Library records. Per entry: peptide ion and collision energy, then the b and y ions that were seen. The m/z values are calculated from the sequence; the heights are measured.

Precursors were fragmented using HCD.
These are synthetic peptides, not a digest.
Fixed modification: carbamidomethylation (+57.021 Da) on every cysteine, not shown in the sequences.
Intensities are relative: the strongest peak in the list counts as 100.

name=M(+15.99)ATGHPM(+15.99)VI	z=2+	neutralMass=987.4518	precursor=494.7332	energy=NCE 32
# mass  RA  Annotation
132.102  23  y1
219.080  52  b2
231.170  23  y2
306.134  5  b6++
320.127  6  b3
377.149  4  b4
378.206  7  y3
379.652  39  b7++
429.186  11  b8++
475.258  100  y4
514.208  29  b5
669.339  17  y6
758.296  18  b7
770.387  50  y7
841.424  23  y8
857.364  12  b8
//

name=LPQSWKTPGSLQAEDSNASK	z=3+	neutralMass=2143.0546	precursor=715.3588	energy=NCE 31
# mass  RA  Annotation
147.113  9  y1
211.144  16  b2
234.145  17  y2
305.182  9  y3
339.203  8  b3
419.225  7  y4
426.235  7  b4
475.215  4  y9++
498.269  2  b9++
506.257  31  y5
531.757  3  y10++
541.785  10  b10++
598.327  5  b11++
612.314  6  b5
621.284  34  y6
652.310  27  y13++
662.356  8  b12++
702.834  5  y14++
740.409  6  b6
750.326  48  y7
762.396  1  b14++
766.881  8  y15++
819.910  1  b15++
821.364  100  y8
841.457  9  b7
859.921  5  y16++
863.426  1  b16++
903.437  18  y17++
920.447  2  b17++
949.422  37  y9
955.966  1  b18++
967.466  9  y18++
995.531  3  b9
1015.993  6  y19++
1062.506  6  y10
1082.563  10  b10
1149.538  3  y11
1195.647  5  b11
1206.560  5  y12
1303.612  25  y13
1404.660  6  y14
//

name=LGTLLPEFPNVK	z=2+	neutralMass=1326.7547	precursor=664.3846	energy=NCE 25
# mass  RA  Annotation
272.160  10  b3
385.245  21  b4
415.724  5  y7++
457.277  6  y4
472.266  2  y8++
498.329  16  b5
604.345  4  y5
733.388  1  y6
830.441  100  y7
943.525  13  y8
1056.609  3  y9
//

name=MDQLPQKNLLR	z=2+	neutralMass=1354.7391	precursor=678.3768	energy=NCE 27
# mass  RA  Annotation
175.119  7  y1
247.075  4  b2
288.203  2  y2
375.133  54  b3
401.287  1  y3
434.772  16  y7++
488.217  13  b4
491.314  7  y8++
515.330  5  y4
555.343  26  y9++
612.857  10  y10++
643.425  4  y5
771.484  3  y6
868.536  100  y7
981.620  7  y8
1068.551  1  b9
1109.679  1  y9
1181.635  2  b10
//